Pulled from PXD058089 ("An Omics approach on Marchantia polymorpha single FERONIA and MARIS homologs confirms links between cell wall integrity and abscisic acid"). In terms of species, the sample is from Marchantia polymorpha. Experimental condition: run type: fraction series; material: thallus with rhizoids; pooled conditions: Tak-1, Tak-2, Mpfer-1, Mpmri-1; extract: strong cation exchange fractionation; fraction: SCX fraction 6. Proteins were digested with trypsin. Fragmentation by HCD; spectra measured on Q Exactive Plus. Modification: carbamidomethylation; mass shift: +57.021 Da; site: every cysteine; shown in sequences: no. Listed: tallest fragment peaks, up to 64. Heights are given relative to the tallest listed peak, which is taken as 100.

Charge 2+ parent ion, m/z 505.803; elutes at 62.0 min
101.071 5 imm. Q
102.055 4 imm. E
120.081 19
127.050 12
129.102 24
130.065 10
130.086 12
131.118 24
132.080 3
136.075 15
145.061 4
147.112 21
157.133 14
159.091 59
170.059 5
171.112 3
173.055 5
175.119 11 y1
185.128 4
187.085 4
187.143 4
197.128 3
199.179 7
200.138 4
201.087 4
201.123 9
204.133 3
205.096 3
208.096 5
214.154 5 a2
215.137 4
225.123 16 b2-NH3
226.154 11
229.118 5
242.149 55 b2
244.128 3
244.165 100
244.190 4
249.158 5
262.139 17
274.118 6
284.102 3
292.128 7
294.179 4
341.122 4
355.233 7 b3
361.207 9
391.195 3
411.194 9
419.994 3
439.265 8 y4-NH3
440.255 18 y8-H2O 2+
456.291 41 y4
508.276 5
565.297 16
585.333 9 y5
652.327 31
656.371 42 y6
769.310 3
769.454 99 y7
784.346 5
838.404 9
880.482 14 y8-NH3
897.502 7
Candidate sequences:
* IQLAEPALR (firm, 99%)
Explained intensity: 38%; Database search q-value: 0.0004; Order not shown by the fragments: I1-Q2, P6-L8
Probably mixed in: GDWSGFVDK/2 at m/z 505.73, with y1 147.112, b2 173.055, y2 262.139, y3 361.207, y4 508.276, y5 565.297, y6 652.327, y7 838.404